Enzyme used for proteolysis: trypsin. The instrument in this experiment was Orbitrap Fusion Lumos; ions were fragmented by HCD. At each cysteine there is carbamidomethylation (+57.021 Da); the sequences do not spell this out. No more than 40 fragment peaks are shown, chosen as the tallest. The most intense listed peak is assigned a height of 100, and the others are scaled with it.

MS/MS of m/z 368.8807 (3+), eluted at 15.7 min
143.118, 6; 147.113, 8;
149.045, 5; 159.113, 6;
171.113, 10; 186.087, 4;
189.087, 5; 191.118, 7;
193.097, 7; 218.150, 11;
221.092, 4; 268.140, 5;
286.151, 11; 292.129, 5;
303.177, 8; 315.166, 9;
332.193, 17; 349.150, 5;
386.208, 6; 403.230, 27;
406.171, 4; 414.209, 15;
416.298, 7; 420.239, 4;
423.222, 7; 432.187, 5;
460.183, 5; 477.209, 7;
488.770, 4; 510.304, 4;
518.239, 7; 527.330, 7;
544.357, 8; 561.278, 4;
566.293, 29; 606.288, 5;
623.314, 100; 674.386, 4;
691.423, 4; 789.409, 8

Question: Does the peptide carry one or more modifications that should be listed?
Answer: No, none.

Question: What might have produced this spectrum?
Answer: REQFQRLK (prob. 99%)

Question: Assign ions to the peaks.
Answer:
147.113,y1
268.140,b2-H2O
286.151,b2
414.209,b3
416.298,y3
423.222,b6++
527.330,y4-NH3
544.357,y4
561.278,b4
691.423,y5

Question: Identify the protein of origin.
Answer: Gamma-tubulin complex component 6 (TUBGCP6, Q96RT7, Homo sapiens), residues 703 to 710; the same sequence is also encoded elsewhere (other genes: 1).

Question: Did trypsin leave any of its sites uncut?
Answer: 2; cleavage was missed after R1 and R6.